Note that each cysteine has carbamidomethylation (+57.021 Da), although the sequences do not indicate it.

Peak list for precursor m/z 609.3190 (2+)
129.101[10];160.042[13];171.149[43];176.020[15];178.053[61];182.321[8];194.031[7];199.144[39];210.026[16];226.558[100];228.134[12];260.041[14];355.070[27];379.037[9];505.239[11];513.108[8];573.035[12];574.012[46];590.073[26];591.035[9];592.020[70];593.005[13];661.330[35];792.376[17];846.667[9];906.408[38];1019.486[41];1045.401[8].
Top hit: VVINMGVGEGSR
Confidence: 0.90
Modifications: none | Formula: C50H88N16O17S | Monoisotopic mass: 1216.6234 Da | Precursor error: +0.0 ppm | Cleavages seen: 5 of 11 | Order not fixed by the main ion series: G6-V7, G8-R12
Labelled peaks: 171.15 a2 | 199.14 b2 | 505.24 y5 | 661.33 y7 | 792.38 y8 | 906.41 y9 | 1019.49 y10

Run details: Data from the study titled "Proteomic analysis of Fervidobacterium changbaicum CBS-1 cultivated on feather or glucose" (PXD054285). The sample originates from Fervidobacterium changbaicum. Comparative shotgun proteomics of the thermophilic bacterium Fervidobacterium changbaicum CBS-1 grown anaerobically on chicken feather or glucose as sole carbon source. Cellular proteome and exoproteome were analysed to find enzymes involved in feather keratin degradation. The sample: strain: CBS-1; genome: CP026721. Digestion was done with trypsin. Tandem mass spectra were obtained on Orbitrap Exploris 480.